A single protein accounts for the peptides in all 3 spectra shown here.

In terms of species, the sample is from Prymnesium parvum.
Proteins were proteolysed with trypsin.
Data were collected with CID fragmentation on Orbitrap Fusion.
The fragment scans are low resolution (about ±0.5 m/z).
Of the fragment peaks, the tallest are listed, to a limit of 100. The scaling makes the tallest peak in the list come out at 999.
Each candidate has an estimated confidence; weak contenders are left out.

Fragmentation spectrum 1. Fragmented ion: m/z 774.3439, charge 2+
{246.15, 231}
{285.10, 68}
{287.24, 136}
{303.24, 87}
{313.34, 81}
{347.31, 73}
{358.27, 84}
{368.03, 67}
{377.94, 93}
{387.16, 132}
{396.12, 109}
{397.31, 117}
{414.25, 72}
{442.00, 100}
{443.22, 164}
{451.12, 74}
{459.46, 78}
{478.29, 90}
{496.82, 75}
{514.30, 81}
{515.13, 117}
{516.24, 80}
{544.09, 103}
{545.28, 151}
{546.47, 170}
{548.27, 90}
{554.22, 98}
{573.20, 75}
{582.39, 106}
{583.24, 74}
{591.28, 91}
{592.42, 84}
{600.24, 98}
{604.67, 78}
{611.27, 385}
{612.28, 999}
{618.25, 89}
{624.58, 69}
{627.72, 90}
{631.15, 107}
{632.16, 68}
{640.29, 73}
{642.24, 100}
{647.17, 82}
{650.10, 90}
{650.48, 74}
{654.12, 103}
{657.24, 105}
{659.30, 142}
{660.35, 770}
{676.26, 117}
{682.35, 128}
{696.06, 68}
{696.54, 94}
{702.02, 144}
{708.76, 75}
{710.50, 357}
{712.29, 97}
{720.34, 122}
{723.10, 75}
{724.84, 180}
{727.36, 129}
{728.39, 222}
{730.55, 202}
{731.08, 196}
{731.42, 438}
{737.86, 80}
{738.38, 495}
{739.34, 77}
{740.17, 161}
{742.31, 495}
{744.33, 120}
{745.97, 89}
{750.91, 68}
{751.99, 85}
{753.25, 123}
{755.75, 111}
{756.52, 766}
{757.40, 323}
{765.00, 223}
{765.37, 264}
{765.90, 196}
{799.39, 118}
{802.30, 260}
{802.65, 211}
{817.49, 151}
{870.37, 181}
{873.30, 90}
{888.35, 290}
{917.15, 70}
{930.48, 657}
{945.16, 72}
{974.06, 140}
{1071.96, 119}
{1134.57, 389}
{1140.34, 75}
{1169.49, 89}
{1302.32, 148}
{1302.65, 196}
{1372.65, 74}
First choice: VGEGAGM[+15.9949]GAAAGGGGADAR
Posterior probability: 99%
Assignments:
ion	m/z
y8	660.35
y12	930.48
y9	731.42
y14	1134.57
b11	888.35
parent-H2O^2	765.37
y10	802.30
y2	246.15
b9-H2O	728.39
b17	1302.65
b11-H2O	870.37
y18^2	724.84
y6	546.47
a6	443.22
b10	817.49
b10-H2O	799.39
b5-H2O	396.12
b8-H2O	657.24
y8-H2O	642.24
b7-H2O	600.24
y17^2	696.54
y11	873.30
b7	618.25
b16-H2O	1169.49

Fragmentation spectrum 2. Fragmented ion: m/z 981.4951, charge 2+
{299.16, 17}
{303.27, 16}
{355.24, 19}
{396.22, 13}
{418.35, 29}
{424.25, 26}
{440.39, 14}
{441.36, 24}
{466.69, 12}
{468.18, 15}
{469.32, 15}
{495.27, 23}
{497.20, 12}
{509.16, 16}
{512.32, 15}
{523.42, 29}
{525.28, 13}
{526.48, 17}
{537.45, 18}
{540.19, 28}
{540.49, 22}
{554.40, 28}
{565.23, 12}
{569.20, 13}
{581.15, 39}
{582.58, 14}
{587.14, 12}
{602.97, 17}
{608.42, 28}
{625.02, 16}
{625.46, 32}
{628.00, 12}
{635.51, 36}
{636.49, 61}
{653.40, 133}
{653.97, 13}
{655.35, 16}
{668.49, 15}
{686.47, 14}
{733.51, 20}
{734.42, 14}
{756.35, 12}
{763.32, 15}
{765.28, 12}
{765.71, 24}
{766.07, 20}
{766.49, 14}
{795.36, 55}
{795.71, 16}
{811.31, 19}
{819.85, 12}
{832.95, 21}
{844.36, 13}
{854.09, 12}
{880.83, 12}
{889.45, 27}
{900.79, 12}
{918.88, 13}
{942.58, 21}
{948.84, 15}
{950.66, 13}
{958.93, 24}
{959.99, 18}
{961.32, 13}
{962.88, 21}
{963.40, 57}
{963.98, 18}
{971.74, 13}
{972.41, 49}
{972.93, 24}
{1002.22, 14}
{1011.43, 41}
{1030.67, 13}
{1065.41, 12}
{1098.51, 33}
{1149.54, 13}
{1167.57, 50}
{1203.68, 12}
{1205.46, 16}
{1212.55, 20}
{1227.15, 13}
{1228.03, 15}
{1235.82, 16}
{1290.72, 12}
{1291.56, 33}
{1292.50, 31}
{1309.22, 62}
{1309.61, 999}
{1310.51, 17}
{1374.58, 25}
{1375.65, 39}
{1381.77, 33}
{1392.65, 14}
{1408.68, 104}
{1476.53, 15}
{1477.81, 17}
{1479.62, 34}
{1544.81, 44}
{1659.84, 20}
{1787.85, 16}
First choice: IALGQAVPNSSETLYDQR
Posterior probability: 99%
Assignments:
ion	m/z
y11	1309.61
b7	653.40
y12	1408.68
b7-NH3	636.49
y6	795.36
b12	1167.57
parent-H2O^2	972.41
b15	1544.81
y8	1011.43
y4	581.15
b7-H2O	635.51
y13	1479.62
y9	1098.51
y11-H2O	1291.56
b14	1381.77
a7	625.46
y3	418.35
b6	554.40
y16^2	889.45
y15^2	832.95
b8-NH3	733.51
y10	1212.55
y11 isotope	1310.51

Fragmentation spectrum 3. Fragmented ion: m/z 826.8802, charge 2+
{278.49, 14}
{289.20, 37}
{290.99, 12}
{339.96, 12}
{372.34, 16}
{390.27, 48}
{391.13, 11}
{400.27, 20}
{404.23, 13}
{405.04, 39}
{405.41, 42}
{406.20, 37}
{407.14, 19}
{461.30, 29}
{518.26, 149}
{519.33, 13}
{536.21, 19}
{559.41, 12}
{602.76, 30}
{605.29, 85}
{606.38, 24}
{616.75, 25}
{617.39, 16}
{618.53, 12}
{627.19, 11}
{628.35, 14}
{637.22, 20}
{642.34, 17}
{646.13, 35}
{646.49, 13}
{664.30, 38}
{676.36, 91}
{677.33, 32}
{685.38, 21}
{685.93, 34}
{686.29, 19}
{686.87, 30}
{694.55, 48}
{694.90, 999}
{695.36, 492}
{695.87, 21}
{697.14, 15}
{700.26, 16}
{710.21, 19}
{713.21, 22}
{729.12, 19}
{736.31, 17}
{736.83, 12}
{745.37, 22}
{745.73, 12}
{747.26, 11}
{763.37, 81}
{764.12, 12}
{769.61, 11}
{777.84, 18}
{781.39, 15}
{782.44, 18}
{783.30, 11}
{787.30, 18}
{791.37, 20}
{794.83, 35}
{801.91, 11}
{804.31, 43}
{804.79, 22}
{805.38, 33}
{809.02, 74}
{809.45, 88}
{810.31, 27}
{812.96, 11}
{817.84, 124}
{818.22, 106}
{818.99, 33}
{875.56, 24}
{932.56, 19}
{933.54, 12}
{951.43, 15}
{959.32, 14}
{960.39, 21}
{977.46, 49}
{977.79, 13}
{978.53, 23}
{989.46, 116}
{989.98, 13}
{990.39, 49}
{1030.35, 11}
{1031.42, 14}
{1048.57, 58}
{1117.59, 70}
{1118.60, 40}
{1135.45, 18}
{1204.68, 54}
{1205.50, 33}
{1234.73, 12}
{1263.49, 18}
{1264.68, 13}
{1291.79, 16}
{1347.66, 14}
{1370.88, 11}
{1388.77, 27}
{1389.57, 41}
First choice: YTPSSQGGAQASGATNR
Posterior probability: 99%
Assignments:
ion	m/z
y15^2	694.90
y5 or b5-H2O	518.26
parent-H2O^2	817.84
y11	989.46
y7	676.36
y6	605.29
b11	1048.57
y13	1204.68
b10	977.46
y3	390.27
b6	664.30
y2	289.20
y13 isotope	1205.50
y7 isotope	677.33
y13^2	602.76
y4	461.30
y15	1388.77
y6 isotope	606.38
y9	875.56
y16^2	745.37
b10-NH3	960.39
y3 isotope	391.13

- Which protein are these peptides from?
  SKI-interacting protein SKIP SNW domain-containing protein (AB1Y20_017145, A0AB34IAN8).

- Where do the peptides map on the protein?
  YTPSSQGGAQASGATNR (174-190), IALGQAVPNSSETLYDQR (366-383), VGEGAGMGAAAGGGGADAR (493-511).

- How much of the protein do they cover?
  The covered part amounts to 54 of 525 residues (10%).